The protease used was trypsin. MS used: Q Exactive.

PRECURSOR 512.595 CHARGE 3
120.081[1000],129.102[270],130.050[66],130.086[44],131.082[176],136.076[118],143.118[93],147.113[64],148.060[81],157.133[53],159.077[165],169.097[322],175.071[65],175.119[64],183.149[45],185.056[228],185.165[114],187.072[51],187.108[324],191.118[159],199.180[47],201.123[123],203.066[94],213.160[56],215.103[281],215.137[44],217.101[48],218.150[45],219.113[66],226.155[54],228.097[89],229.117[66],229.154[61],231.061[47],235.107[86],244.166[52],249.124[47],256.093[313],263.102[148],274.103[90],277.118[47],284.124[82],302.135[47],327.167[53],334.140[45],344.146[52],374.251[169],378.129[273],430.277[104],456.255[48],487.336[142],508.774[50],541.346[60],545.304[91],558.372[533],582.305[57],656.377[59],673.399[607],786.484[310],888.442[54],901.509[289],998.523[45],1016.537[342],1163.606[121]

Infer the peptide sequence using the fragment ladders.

For precursor m/z 512.595 and charge 3+: neutral mass 1534.763 Da.

With water plus a proton (19.018) as the starting point, the y ladder from the C-terminus reads:
y1 147.113: +128.095 = K
y2 218.150: +71.037 = A
y3 374.251: +156.101 = R
y4 487.336: +113.085 = L/I
y5 558.372: +71.036 = A
y6 673.399: +115.027 = D
y7 786.484: +113.085 = L/I
y8 901.509: +115.025 = D
y9 1016.537: +115.028 = D
y10 1163.606: +147.069 = F
The last y ion falls 372.16 short of MH+, which corresponds to maybe W + W

b ladder (N-terminus first), start = proton (1.007):
b2 215.103: +214.096 = a gap that could be D + V
b3 302.135: +87.032 = S

Across the two ladders, b 302.135 to the complement of y 1163.606: 71.04 = A

The steps fix (214.096 Da)SAFDDLDALRAK, where a mass stands for residues that they leave open. Each L may be isoleucine.

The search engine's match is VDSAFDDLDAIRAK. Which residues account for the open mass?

VD accounts for the 214.096 gap (calc. 214.095).
The whole peptide comes to 1534.763 Da, against 1534.763 measured.

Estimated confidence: 99%
Peaks accounted for:
120.081	Imm-F
129.102	y1-H2O
130.086	y1-NH3
131.082	internal SA-CO
147.113	y1
159.077	internal SA
175.071	internal DS-CO
185.056	internal DS-H2O
187.072	internal DA
187.108	a2
191.118	internal AF-CO
201.123	y2-NH3
203.066	internal DS
215.103	b2
218.150	y2
219.113	internal AF
229.117	internal DL
231.061	internal DD
235.107	internal FD-CO
256.093	internal DSA-H2O
263.102	internal FD
274.103	internal DSA
284.124	b3-H2O
302.135	b3
334.140	internal AFD
344.146	internal DDL
374.251	y3
378.129	internal FDD
456.255	internal DAIR
487.336	y4
508.774	y9 2+
541.346	y5-NH3
558.372	y5
582.305	y10 2+
656.377	y6-NH3
673.399	y6
786.484	y7
901.509	y8
998.523	y9-H2O
1016.537	y9
1163.606	y10